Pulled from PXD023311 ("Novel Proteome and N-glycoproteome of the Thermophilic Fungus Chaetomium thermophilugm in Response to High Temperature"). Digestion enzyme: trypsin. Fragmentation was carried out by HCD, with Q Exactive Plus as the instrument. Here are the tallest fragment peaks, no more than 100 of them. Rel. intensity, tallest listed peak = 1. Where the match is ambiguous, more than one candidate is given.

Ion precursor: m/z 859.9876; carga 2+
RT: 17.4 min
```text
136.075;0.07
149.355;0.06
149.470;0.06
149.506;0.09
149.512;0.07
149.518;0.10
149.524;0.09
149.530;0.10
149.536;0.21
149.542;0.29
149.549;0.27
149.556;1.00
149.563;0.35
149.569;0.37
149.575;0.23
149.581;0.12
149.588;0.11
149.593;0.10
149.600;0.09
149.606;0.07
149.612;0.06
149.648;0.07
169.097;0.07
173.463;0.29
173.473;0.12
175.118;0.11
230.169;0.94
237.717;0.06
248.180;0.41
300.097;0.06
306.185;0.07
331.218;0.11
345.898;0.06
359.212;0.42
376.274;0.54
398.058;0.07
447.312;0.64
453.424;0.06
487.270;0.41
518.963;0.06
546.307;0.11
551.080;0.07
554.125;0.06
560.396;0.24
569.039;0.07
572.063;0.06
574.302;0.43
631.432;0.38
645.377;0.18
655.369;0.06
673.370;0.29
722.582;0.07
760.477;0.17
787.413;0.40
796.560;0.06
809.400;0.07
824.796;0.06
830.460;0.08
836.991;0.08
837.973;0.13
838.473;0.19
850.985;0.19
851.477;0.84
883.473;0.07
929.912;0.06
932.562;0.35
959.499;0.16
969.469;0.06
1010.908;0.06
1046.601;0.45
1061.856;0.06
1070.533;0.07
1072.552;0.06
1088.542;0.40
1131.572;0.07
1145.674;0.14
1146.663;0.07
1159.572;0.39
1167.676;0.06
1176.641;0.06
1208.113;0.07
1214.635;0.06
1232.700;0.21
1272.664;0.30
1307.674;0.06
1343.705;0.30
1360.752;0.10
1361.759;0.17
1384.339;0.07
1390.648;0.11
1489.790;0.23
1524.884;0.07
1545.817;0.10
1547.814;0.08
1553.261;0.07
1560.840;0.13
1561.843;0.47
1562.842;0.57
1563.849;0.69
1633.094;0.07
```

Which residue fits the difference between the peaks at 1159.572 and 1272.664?
The residue mass of leucine or isoleucine (L/I) is 113.084, which matches the gap of 113.092.

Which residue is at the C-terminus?
K (lysine).

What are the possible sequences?
(tmt)-EQSVNATEALAK(tmt) (99%)

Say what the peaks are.
230.169: tag ion | 331.218: a1+ | 359.212: b1+ | 376.274: y1+ | 447.312: y2+ | 487.270: b2+ | 546.307: a3+ | 560.396: y3+ | 574.302: b3+ | 631.432: y4+ | 645.377: a4+ | 673.370: b4+ | 760.477: y5+ | 787.413: b5+ | 850.985: parent-H2O++ | 851.477: parent-NH3++ | 932.562: y7+ | 959.499: b7+ | 1046.601: y8+ | 1070.533: b8-H2O+ | 1088.542: b8+ | 1145.674: y9+ | 1159.572: b9+ | 1232.700: y10+ | 1272.664: b10+ | 1343.705: b11+ | 1360.752: y11+

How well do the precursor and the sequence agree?
The m/z should be 859.9881 in theory, so the error is -0.6 ppm.

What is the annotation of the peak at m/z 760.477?
The ion observed at m/z 760.477 is y5+. It represents the last 5 residues (EALAK), charge 1+.

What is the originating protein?
Putative cell fusion protein (CTHT_0014600, G0S1S1, Chaetomium thermophilum), residues 894 to 905.